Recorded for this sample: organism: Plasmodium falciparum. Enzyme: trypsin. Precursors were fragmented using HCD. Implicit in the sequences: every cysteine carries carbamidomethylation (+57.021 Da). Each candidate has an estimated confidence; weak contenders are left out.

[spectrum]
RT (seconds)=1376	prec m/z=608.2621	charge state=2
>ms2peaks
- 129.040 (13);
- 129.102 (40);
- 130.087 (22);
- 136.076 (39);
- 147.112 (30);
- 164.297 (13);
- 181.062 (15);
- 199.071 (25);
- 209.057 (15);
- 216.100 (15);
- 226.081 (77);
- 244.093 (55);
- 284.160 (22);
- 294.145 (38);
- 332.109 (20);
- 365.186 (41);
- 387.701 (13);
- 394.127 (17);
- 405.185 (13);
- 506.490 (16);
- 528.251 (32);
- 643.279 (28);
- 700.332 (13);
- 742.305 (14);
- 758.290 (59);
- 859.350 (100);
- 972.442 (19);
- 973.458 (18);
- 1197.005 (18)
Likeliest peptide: ENITDDYSMK (prob. 99%)
Modifications: none | Precursor error: -2.4 ppm | Explained intensity: 71% | Bonds covered: 7 of 9 | Observed mass: 1214.510 Da | Order not fixed by the main ion series: E1-N2, S8-M9
Annotated peaks: 129.102 y1-H2O+ | 130.087 y1-NH3+ | 136.076 imm Y | 147.112 y1+ | 216.100 a2+ | 226.081 b2-H2O+ | 244.093 b2+ | 332.109 int. TDD | 365.186 y3+ | 394.127 int. DDY | 528.251 y4+ | 643.279 y5+ | 758.290 y6+ | 859.350 y7+ | 972.442 y8+